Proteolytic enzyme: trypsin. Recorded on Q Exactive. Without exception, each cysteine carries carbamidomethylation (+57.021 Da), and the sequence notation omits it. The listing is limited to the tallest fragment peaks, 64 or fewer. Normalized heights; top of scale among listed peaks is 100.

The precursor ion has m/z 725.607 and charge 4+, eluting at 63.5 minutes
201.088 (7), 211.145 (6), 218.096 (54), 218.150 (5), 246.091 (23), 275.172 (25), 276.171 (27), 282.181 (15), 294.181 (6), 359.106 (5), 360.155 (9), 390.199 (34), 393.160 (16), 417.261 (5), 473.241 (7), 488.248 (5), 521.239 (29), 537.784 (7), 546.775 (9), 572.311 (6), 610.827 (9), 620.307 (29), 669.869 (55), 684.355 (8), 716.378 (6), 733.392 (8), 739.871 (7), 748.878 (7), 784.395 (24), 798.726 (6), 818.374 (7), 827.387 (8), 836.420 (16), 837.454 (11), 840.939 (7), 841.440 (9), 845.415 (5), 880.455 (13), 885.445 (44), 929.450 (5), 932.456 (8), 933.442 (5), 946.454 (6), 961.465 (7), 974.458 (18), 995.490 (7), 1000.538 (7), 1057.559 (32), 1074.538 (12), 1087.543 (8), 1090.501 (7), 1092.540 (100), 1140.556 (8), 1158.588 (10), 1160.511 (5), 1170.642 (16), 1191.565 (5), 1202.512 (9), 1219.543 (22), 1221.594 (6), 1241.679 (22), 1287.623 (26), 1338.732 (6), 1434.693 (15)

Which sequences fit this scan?
NMFIRPSDEELAEFKPDFIVMN(+0.98)GAK, 0.99

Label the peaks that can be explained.
201.088 -> internal AE, 218.096 -> a2, 218.150 -> y2, 246.091 -> b2, 275.172 -> y3, 276.171 -> internal FK, 360.155 -> internal PDF, 390.199 -> y4, 393.160 -> b3, 417.261 -> internal FIR, 473.241 -> internal PDFI, 488.248 -> internal FKPD, 521.239 -> y5, 546.775 -> y10++, 572.311 -> internal PDFIV, 610.827 -> y11++, 620.307 -> y6, 684.355 -> y12++, 733.392 -> y7, 739.871 -> y13-H2O++, 748.878 -> y13++, 784.395 -> y14++, 798.726 -> y21+++, 836.420 -> y22+++, 840.939 -> y15++, 841.440 -> y15++ isotope, 880.455 -> y8, 885.445 -> y23+++, 961.465 -> b8, 995.490 -> y9, 1074.538 -> y10-H2O, 1090.501 -> b9, 1092.540 -> y10, 1140.556 -> b19++, 1202.512 -> b10-NH3, 1219.543 -> b10

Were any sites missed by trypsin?
No site was missed.

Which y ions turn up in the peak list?
y2, y3, y4, y5, y6, y7, y8, y9, y10, y11, y12, y13, y14, y15, y21, y22 and y23.

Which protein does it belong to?
Phosphoenolpyruvate carboxykinase (ATP) (pckA, Q7NA45), residues 149 to 173.

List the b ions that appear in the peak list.
b2, b3, b8, b9, b10 and b19.